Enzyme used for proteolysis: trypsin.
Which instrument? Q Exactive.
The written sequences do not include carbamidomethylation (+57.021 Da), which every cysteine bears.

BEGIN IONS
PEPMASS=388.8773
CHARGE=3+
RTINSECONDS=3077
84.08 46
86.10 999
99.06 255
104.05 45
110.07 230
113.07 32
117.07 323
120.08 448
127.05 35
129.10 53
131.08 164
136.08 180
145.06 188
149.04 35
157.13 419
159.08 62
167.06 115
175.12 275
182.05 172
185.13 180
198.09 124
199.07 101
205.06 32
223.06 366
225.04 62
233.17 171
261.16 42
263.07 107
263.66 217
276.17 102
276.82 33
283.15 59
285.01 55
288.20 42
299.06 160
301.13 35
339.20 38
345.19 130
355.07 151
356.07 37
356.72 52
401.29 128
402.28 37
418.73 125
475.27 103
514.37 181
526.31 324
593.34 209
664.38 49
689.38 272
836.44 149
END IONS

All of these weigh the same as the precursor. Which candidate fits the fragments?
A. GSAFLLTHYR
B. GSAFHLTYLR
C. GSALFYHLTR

C; GSALFYHLTR. Per candidate, the matched b and y ions number 5 for A, 4 for B and 10 for C.

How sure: high
Peaks accounted for: y_1+ 175.12, y_2+ 276.17, y_4+ 526.31, y_4++ 263.66, y_5+ 689.38, y_5++ 345.19, y_6+ 836.44, y_6++ 418.73, y_7++ 475.27, b_2+ 145.06, b_2-H2O+ 127.05, b_3-H2O+ 198.09, a_2+ 117.07, SA-CO internal 131.08, AL-CO internal 157.13, SA internal 159.08, AL internal 185.13, LF-CO internal 233.17, LF internal 261.16, YH internal 301.13, immonium L/I 86.10, immonium H 110.07, immonium F 120.08, immonium Y 136.08